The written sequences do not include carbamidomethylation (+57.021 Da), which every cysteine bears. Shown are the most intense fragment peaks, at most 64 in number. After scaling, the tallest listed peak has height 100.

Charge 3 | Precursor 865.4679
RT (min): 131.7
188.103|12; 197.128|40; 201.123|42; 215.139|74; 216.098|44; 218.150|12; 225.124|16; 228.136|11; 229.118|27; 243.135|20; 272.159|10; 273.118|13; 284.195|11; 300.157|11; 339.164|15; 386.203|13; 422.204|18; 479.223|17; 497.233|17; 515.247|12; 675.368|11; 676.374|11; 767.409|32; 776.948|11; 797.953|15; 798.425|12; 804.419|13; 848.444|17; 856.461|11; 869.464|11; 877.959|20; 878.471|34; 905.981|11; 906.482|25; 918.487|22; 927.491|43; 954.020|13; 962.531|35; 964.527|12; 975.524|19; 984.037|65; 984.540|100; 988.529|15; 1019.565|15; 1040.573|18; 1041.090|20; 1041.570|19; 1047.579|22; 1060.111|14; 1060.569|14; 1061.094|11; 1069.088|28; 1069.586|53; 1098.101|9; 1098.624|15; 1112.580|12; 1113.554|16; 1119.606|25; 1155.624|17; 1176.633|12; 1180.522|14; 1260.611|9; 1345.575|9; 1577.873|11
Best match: EINTGIIVCPTAHLRQW[Dioxidation]LATLR (30%)
Fragment matches:
- a2, 215.14
- b2-H2O, 225.12
- b2, 243.14
- int(TGI), 272.16
- int(NTG), 273.12
- int(GII), 284.20
- b3-H2O, 339.16
- int(INTG), 386.20
- b5-H2O, 497.23
- b5, 515.25
- y13^2, 797.95
- y14^2, 877.96
- y15-H2O^2, 918.49
- y15^2, 927.49
- y16-NH3^2, 975.52
- y16^2, 984.04
- y16^2 13C, 984.54
- y17^2, 1040.57
- y18-NH3^2, 1060.57
- y18^2, 1069.09
- y18^2 13C, 1069.59
- y19^2, 1119.61
- y20^2, 1176.63
- y13-NH3, 1577.87

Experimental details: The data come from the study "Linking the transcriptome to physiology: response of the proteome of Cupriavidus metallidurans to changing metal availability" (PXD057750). Derived from Cupriavidus metallidurans CH34. Recorded for this sample: medium: Tris-buffered mineral salt medium with sodium gluconate. Proteins were proteolysed with trypsin. Instrument used: Orbitrap Exploris 480. Fragmentation used: HCD.